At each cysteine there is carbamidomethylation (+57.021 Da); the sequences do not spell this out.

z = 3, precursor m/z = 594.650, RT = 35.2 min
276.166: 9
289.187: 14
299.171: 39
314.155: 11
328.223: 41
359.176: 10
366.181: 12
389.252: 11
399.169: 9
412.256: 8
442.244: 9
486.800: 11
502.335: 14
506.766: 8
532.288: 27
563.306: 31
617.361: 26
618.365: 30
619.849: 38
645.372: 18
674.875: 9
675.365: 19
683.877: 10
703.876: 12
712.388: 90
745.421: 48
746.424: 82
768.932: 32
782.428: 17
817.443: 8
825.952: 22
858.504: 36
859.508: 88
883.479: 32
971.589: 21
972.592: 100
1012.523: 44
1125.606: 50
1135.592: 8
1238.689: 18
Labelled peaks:
ion	m/z
y3	289.187
internal-IGQ	299.171
b3	359.176
b4-NH3	399.169
internal-IGQI	412.256
y8++	442.244
y9++	506.766
y5	532.288
y10++	563.306
y11++	619.849
y6	645.372
y12-H2O++	674.875
y12-NH3++	675.365
y12++	683.877
y13-NH3++	703.876
y13++	712.388
y14++	768.932
y7	782.428
y15-NH3++	817.443
y15++	825.952
y8	883.479
y9	1012.523
y10	1125.606
y11	1238.689
Candidates: {"MNIGQILETHLGWAAK": "99%"}
Calculated mass: 1780.9294 Da
Share of listed intensity explained: 51%
Bonds covered: 12 of 15
From protein: DNA-directed RNA polymerase subunit beta (rpoB, Q1D7U3)
Observed mass: 1780.928 Da
Likely co-fragmented peptide: TLLLQDILTR/2 at m/z 593.36, with y2 276.166, b3 328.223, y3 389.252, y4 502.335, y5 617.361, y6 745.421, y7 858.504, y8 971.589

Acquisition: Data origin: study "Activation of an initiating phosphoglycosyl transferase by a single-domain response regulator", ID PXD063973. This sample is of Myxococcus xanthus DK 1622 origin. The sample: strain: DK1622 background; material: cells. The peptides result from digestion with trypsin. Instrument and fragmentation method: Orbitrap Exploris 480, HCD.